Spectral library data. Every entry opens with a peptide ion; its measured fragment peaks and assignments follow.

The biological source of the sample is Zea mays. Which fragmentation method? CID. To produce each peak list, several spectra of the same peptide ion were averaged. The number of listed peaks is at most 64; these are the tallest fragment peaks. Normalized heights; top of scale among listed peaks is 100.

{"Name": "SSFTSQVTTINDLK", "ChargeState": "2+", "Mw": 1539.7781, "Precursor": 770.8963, "ms2": [[288.127, 6], [304.122, 9, "b3-H2O"], [318.138, 6], [322.134, 13, "b3"], [375.223, 10], [395.184, 7, "a4"], [405.171, 11, "b4-H2O"], [423.180, 23, "b4"], [464.206, 7, "internal FTSQ"], [472.228, 5, "y4-NH3"], [474.189, 16], [489.256, 24, "y4"], [492.201, 13, "b5-H2O"], [507.276, 6, "y9-H2O++"], [524.235, 6], [527.235, 5], [551.242, 5], [563.273, 6], [576.739, 5], [577.244, 8], [600.339, 49], [602.247, 11], [611.270, 13], [620.254, 20, "b6-H2O"], [622.248, 6], [638.271, 19, "b6"], [639.264, 7, "b6 isotope"], [644.226, 8], [683.851, 12, "y12++"], [701.317, 7], [703.385, 32, "y6"], [704.379, 15, "y6 isotope"], [706.380, 14], [709.347, 8, "a7"], [719.325, 16, "b7-H2O"], [737.333, 26, "b7"], [740.364, 5], [752.872, 11], [756.327, 6], [757.310, 6], [759.309, 5], [761.341, 10], [761.880, 15, "parent-H2O++"], [762.332, 8], [762.380, 24, "parent-H2O++ isotope"], [763.396, 14], [764.403, 21], [765.344, 18], [804.432, 100, "y7"], [820.374, 5, "b8-H2O"], [838.380, 8, "b8"], [877.482, 10], [903.499, 69, "y8"], [928.403, 7], [992.510, 8], [1014.537, 7, "y9-NH3"], [1015.430, 9], [1016.430, 11], [1031.564, 27, "y9"], [1101.563, 6, "y10-NH3"], [1118.587, 37, "y10"], [1154.513, 5], [1219.634, 18, "y11"], [1254.568, 5]]}
Conf.: 99%

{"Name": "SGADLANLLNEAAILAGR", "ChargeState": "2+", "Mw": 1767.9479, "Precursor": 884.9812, "ms2": [[303.173, 19, "y3"], [331.119, 23, "b4"], [416.208, 19, "a5"], [416.253, 57, "y4"], [444.202, 42, "b5"], [487.243, 16, "a6"], [494.248, 11], [497.228, 23, "b6-H2O"], [515.241, 36, "b6"], [529.337, 29, "y5"], [554.343, 5], [584.258, 10], [600.374, 40, "y6"], [607.335, 25], [612.254, 38, "b7-NH3"], [614.258, 6], [625.345, 29], [629.281, 25, "b7"], [671.409, 43, "y7"], [697.341, 8], [707.321, 13], [714.366, 14, "a8"], [724.352, 11, "b8-H2O"], [725.333, 36, "b8-NH3"], [742.364, 72, "b8"], [770.939, 19], [800.452, 41, "y8"], [827.446, 12, "a9"], [838.425, 23, "b9-NH3"], [855.447, 24, "b9"], [875.967, 8, "parent-H2O++"], [876.455, 32, "parent-NH3++"], [914.495, 100, "y9"], [970.487, 5], [1027.574, 81, "y10"], [1098.531, 12, "b11"], [1099.536, 12, "b11 isotope"], [1140.660, 34, "y11"], [1145.606, 19], [1170.577, 7], [1254.703, 30, "y12"], [1325.736, 17, "y13"]]}
Conf.: 99%

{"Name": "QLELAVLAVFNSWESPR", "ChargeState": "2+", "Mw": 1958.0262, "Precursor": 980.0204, "ms2": [[272.166, 11, "y2"], [354.159, 16, "b3-NH3"], [359.197, 22, "y3"], [371.185, 35, "b3"], [439.248, 10], [467.243, 33, "b4-NH3"], [484.268, 29, "b4"], [488.238, 13, "y4"], [527.312, 15, "a5"], [537.294, 13, "b5-H2O"], [538.279, 63, "b5-NH3"], [555.305, 68, "b5"], [609.352, 8], [626.378, 15, "a6"], [636.361, 12, "b6-H2O"], [637.346, 48, "b6-NH3"], [639.399, 7], [654.372, 100, "b6"], [668.387, 11], [674.315, 19, "y5"], [725.407, 13], [750.429, 28, "b7-NH3"], [761.346, 22, "y6"], [767.454, 61, "b7"], [821.465, 23, "b8-NH3"], [838.491, 58, "b8"], [875.388, 42, "y7"], [920.532, 10, "b9-NH3"], [937.558, 36, "b9"], [971.001, 37, "parent-H2O++"], [1022.456, 77, "y8"], [1121.522, 47, "y9"], [1192.559, 57, "y10"], [1305.643, 37, "y11"], [1404.709, 14, "y12"], [1475.747, 9, "y13"]]}
Conf.: 99%

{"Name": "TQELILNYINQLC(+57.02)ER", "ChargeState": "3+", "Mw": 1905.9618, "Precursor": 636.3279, "ms2": [[230.111, 4, "b2"], [359.152, 10, "b3"], [464.183, 14, "y3"], [472.231, 21, "b4"], [557.321, 5, "a5"], [567.305, 5, "b5-H2O"], [577.267, 26, "y4"], [585.314, 20, "b5"], [688.298, 6, "y5-NH3"], [698.399, 16, "b6"], [699.353, 7], [705.325, 21, "y5"], [785.317, 4], [795.413, 9, "b7-NH3"], [802.338, 14, "y6-NH3"], [812.440, 29, "b7"], [819.367, 100, "y6"], [830.334, 12], [862.422, 6], [915.424, 6, "y7-NH3"], [932.448, 23, "y7"], [958.478, 9, "b8-NH3"], [975.503, 22, "b8"], [1095.512, 6, "y8"], [1209.548, 4, "y9"]]}
Conf.: 99%

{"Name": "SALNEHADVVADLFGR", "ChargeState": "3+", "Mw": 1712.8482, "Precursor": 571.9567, "ms2": [[379.202, 17, "y3"], [381.144, 5, "internal NEH"], [455.218, 8], [469.214, 7, "b9++"], [492.286, 22, "y4"], [567.205, 6], [600.303, 9, "y11++"], [607.311, 53, "y5"], [652.293, 5, "b6"], [666.273, 6], [678.347, 100, "y6"], [680.292, 10], [721.844, 15, "y13++"], [723.339, 8, "b7"], [751.364, 4], [777.414, 23, "y7"], [778.388, 46, "y14++"], [813.904, 8, "y15++"], [838.357, 31, "b8"], [876.484, 6, "y8"], [878.424, 5], [909.430, 5, "a9"], [937.424, 58, "b9"], [991.507, 6, "y9"], [1036.496, 11, "b10"], [1062.543, 7, "y10"], [1222.559, 4, "b12"]]}
Conf.: 99%